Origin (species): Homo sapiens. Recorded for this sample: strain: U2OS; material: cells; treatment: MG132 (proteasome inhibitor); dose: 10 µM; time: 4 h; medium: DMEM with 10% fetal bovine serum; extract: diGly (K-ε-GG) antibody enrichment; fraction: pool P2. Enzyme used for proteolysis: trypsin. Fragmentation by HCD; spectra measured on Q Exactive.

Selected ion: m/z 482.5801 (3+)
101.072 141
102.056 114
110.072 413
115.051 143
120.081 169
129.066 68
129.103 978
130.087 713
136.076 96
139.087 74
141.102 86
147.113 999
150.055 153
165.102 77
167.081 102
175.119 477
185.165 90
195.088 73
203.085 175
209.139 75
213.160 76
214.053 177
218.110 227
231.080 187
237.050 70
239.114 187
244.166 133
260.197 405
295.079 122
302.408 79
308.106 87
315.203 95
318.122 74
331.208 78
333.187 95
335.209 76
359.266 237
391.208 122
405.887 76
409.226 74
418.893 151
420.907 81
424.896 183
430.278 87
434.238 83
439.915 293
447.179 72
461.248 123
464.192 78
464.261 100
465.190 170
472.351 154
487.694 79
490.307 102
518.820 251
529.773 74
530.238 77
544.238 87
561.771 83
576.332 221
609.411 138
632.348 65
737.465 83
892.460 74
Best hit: M(ox)M(ox)DGK(gg)QHIVLK
Probability correct: 0.99
Molecular formula: C60H104N18O19S2
Monoisotopic mass: 1444.7167 Da
Intensity explained: 50%
Cleavages seen: 9 of 10
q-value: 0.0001
From protein: Zinc finger protein 518A (ZNF518A, Q6AHZ1)
Residues the ladder does not order: none
Explained peaks: 101.072 (immonium Q) | 110.072 (immonium H) | 129.103 (y1-H2O) | 130.087 (y1-NH3) | 147.113 (y1) | 231.080 (b2-CH4SO) | 260.197 (y2) | 295.079 (b2) | 359.266 (y3) | 461.248 (p-CH4SO 3+) | 472.351 (y4) | 487.694 (b7 2+) | 490.307 (y7 2+) | 518.820 (y8 2+) | 544.238 (b8 2+) | 576.332 (y9 2+) | 609.411 (y5) | 737.465 (y6)